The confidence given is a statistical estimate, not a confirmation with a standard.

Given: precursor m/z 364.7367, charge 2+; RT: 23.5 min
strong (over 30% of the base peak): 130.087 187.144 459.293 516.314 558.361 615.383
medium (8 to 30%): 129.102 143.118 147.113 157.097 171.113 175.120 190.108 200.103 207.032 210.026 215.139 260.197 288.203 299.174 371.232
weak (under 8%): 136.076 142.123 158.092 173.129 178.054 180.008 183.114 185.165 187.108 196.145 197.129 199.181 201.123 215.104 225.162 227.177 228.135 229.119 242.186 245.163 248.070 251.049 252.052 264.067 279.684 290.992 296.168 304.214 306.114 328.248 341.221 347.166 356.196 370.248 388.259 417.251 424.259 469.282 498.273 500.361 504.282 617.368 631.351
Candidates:
1. LGVAQLK 99%
Error: -0.5 ppm
Matched intensity: 55%
Protein: Clathrin heavy chain (chcA, P25870)
Observed mass: 727.459 Da
Fragment assignments: [(129.102, "y1-18"), (130.087, "y1-17"), (143.118, "a2"), (147.113, "y1"), (157.097, "internal GV"), (171.113, "b2"), (200.103, "internal AQ"), (228.135, "internal GVA"), (242.186, "a3"), (260.197, "y2"), (279.684, "y5(2+)"), (299.174, "internal VAQ"), (341.221, "b4"), (356.196, "internal GVAQ"), (370.248, "y3-18"), (371.232, "y3-17"), (388.259, "y3"), (459.293, "y4"), (469.282, "b5"), (558.361, "y5"), (615.383, "y6")]

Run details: Sampled organism(s): Dictyostelium discoideum. The sample: strain: AX3; genotype: wild type; treatment: immunoprecipitation with anti-O-Ser-fucose antibody; extract: anti-FOS immunoprecipitate. The protein sample was treated with trypsin for digestion. Mass spectrometer Q Exactive Plus, fragmentation HCD.